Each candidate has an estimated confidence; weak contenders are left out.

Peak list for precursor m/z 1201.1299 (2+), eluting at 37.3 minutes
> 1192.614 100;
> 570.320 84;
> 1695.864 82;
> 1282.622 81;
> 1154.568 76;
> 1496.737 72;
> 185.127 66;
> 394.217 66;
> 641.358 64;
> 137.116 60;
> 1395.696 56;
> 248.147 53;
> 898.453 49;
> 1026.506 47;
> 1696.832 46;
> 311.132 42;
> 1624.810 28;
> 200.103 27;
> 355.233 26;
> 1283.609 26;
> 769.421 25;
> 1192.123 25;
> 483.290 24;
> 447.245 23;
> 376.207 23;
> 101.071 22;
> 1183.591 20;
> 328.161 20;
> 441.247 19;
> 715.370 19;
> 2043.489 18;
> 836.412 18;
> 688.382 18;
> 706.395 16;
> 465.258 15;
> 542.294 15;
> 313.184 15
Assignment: EK[+8.0142]QAQLAQTLQQQEQASQGLR[+10.0083]
Match confidence: secure
PTMs: a heavy SILAC label on K2 and a heavy SILAC label on R21; Chemical formula: C86[13C]12H167N27[15N]6O36; Theoretical neutral mass: 2400.2476 Da; Explained intensity: 77%; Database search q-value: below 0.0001; Residues whose order the peaks leave open: E1-Q3, Q5-L6, Q8-T9, G19-L20
Peak identities:
- y1, 185.127
- y3, 355.233
- y4, 483.290
- y5, 570.320
- y6, 641.358
- y7, 769.421
- y8, 898.453
- y9, 1026.506
- y10, 1154.568
- y11, 1282.622
- y12, 1395.696
- y14, 1624.810
- y15, 1695.864
- b3, 394.217
- b4, 465.258
- b6, 706.395
- b12^2+, 688.382
- b2-H2O, 248.147
- b3-H2O, 376.207
- b4-H2O, 447.245
- precursor-H2O^2+, 1192.123
- precursor-NH3^2+, 1192.614
- internal QA, 200.103
- internal AQL, 313.184
- internal QAQ, 328.161
- internal QAQL, 441.247
- imm. Q, 101.071

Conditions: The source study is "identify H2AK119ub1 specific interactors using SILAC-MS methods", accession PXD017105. Sample: Homo sapiens. Conditions of this sample: strain: HEK293T; material: nuclear extract pull-down; extract: mononucleosome pull-down, in-gel digest; bait: H2AK119ub1 mononucleosome and unmodified H2A mononucleosome mixed. The proteins underwent trypsin digestion. The instrument in this experiment was Q Exactive; ions were fragmented by HCD.